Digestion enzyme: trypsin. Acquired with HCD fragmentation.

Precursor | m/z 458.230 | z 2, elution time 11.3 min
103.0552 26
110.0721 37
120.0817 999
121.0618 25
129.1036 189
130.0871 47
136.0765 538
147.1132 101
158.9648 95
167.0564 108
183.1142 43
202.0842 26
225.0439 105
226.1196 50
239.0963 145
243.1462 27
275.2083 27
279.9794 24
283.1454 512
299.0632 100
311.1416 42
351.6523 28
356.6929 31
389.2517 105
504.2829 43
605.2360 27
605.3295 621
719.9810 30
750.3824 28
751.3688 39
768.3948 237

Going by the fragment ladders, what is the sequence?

Precursor (2+) at m/z 458.230: neutral mass 914.445 Da.

The y series goes from the C-terminus, and its starting value is water plus a proton (19.018):
y1 147.1132: +128.0954 = K
y2 275.2083: +128.0951 = K
y3 389.2517: +114.0434 = N
y4 504.2829: +115.0312 = D
y5 605.3295: +101.0466 = T
y6 768.3948: +163.0653 = Y
The last y ion falls 147.06 short of MH+, which corresponds to F

The matching peptide is FYTDNKK; 914.450 Da is its calculated mass.

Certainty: fairly high
Annotated peaks: immonium F at 120.0817; y(1)-18 at 129.1036; y(1)-17 at 130.0871; immonium Y at 136.0765; y(1) at 147.1132; internal-NK at 243.1462; y(2) at 275.2083; a(2) at 283.1454; b(2) at 311.1416; y(3) at 389.2517; y(4) at 504.2829; y(5) at 605.3295; y(6)-18 at 750.3824; y(6)-17 at 751.3688; y(6) at 768.3948